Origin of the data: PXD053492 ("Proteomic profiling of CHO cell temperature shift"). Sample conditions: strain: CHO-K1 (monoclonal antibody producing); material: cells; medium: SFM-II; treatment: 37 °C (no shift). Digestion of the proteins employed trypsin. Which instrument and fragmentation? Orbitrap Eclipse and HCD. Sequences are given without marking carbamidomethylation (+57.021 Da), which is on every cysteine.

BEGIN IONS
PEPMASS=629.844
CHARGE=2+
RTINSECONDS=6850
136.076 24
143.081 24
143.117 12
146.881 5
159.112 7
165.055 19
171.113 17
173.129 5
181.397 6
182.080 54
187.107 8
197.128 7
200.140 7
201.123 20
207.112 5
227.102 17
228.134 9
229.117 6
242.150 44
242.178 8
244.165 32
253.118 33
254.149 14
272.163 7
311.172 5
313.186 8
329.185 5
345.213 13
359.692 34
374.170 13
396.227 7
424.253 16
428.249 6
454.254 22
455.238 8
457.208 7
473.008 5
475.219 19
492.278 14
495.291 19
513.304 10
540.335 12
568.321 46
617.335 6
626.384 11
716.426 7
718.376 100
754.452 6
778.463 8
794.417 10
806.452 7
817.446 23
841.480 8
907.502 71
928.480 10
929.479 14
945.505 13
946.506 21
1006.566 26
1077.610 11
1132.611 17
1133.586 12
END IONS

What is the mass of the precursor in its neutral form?
Applying (m/z − 1.00728) × 2 yields 1257.673 Da.

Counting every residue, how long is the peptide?
A total of 11 residues.

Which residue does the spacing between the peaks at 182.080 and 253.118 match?
The peaks are 71.038 apart, matching alanine (A) with residue mass 71.037.

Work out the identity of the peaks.
136.076 immonium Y
143.117 a2
171.113 b2
182.080 y1
253.118 y2
454.254 b8++
455.238 b4
568.321 b5
778.463 b7
907.502 b8
1006.566 b9
1077.610 b10

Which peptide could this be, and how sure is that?
#1 LGFHLPLEVAY: firm

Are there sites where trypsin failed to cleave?
Missed cleavages: none.

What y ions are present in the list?
y1 and y2.

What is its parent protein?
Plectin (PLEC, Q9JI55), residues 3740 to 3750; the same sequence is also encoded elsewhere (other genes: 2).